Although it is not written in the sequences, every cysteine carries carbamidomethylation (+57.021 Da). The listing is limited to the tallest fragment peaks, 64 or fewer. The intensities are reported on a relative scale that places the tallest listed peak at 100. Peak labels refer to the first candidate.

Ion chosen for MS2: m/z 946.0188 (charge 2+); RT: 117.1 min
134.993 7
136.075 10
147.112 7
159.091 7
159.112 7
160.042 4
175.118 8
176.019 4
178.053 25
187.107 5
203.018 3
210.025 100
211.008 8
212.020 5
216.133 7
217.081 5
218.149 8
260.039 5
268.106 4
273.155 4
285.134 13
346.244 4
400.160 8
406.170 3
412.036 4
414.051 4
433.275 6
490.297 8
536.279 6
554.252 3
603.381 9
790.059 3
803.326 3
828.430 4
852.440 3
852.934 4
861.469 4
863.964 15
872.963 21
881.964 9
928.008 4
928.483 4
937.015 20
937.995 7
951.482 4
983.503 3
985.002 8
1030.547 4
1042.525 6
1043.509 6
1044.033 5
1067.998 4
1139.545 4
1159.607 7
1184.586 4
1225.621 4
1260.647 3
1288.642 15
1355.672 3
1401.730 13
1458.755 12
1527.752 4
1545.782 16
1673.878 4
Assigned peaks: {"147.112": "y1 +K", "218.149": "y2 +A", "346.244": "y3 +K", "433.275": "y4 +S", "490.297": "y5 +G", "603.381": "y6 +L", "861.469": "y8 +EE", "406.170": "b3 +YNQ", "1159.607": "b9", "1288.642": "b10 +E", "1401.730": "b11 +L", "1458.755": "b12 +G", "1545.782": "b13 +S", "1673.878": "b14 +K", "872.963": "b15++ +A", "828.430": "b14-H2O++", "863.964": "b15-H2O++", "1260.647": "a10", "937.015": "prec-H2O++", "273.155": "internal GSK", "136.075": "imm(Y)"}
Candidates, best first: {"YNQLLRIEEELGSKAK": 0.50, "YNQILRIEEELGSKAK": 0.50}
Leucine and isoleucine cannot be told apart here.

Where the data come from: Species in the dataset: Homo sapiens and Mus musculus. Proteins were digested with trypsin. For these measurements the instrument was Q Exactive.